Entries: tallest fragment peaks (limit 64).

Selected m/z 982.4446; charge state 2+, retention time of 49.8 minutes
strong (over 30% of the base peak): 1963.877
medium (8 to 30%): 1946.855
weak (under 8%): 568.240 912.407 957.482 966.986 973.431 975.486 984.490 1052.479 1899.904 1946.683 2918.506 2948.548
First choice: QFYEESKPFTC[Carbamidomethyl]LDGSR, 0.60
Assigned peaks:
568.240 b4
912.407 b7
973.431 parent-H2O++
1052.479 y9
1963.877 parent

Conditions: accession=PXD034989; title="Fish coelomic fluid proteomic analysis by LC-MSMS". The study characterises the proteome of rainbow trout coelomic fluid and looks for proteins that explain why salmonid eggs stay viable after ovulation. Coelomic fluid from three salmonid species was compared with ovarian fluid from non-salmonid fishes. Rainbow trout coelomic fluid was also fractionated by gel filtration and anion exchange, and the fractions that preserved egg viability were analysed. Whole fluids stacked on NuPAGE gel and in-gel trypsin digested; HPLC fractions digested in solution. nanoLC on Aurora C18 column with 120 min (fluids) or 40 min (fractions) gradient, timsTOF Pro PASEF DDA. The digesting enzyme was trypsin. The instrument was timsTOF Pro.